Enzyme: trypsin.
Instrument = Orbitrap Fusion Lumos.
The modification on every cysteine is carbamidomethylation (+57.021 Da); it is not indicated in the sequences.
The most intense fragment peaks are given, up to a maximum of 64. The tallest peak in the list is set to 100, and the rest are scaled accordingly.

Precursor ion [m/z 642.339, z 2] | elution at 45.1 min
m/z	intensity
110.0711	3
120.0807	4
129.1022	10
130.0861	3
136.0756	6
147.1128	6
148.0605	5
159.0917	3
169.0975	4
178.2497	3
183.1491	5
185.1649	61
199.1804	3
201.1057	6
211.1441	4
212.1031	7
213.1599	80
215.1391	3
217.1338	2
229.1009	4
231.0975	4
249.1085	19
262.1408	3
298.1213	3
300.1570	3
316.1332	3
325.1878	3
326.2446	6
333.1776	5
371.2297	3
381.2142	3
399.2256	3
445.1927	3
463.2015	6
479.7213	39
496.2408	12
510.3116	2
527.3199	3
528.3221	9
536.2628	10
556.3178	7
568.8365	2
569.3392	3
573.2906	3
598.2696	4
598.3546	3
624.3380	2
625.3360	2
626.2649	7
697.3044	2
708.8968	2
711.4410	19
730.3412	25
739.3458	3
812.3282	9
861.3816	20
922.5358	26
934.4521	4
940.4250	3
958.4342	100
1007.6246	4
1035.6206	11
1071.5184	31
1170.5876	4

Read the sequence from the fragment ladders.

Converting the precursor at m/z 642.339 (2+) to neutral mass gives 1282.663 Da.

y series, reading in from the C-terminus, initial value water plus a proton (19.018):
y1 147.1128: +128.0950 = K
y2 262.1408: +115.0280 = D
y3 333.1776: +71.0368 = A
y4 496.2408: +163.0632 = Y
y6 730.3412: +234.1004 = a gap, perhaps A + Y, or F + S, or H + P
y7 861.3816: +131.0404 = M
y8 958.4342: +97.0526 = P
y9 1071.5184: +113.0842 = L/I
y10 1170.5876: +99.0692 = V
From the last y ion to the whole peptide (MH+): 113.08 = L/I

b series, read from the N-terminus, beginning at a proton (1.007):
b2 213.1599: +212.1526 = a gap, perhaps L/I + V
b3 326.2446: +113.0847 = L/I

Partial sequence: LVLPM[234.1004 Da]YADK. L = Leu or Ile.

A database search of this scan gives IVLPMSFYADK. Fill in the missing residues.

234.1004: SF, 234.100 by calculation
Peptide mass: 1282.663 Da (calculated).

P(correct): 0.99
Peak identities:
| m/z | ion |
|---|---|
| 147.1128 | y1 |
| 262.1408 | y2 |
| 333.1776 | y3 |
| 496.2408 | y4 |
| 730.3412 | y6 |
| 861.3816 | y7 |
| 958.4342 | y8 |
| 479.7213 | y8²⁺ |
| 1071.5184 | y9 |
| 536.2628 | y9²⁺ |
| 1170.5876 | y10 |
| 213.1599 | b2 |
| 326.2446 | b3 |
| 129.1022 | y1-H2O |
| 130.0861 | y1-NH3 |
| 940.4250 | y8-H2O |
| 185.1649 | a2 |
| 183.1491 | internal LP-CO |
| 201.1057 | internal PM-CO |
| 211.1441 | internal LP |
| 229.1009 | internal PM |
| 298.1213 | internal PMS-H2O |
| 316.1332 | internal PMS |
| 463.2015 | internal PMSF |
| 626.2649 | internal PMSFY |
| 697.3044 | internal PMSFYA |
| 120.0807 | imm. F |
| 136.0756 | imm. Y |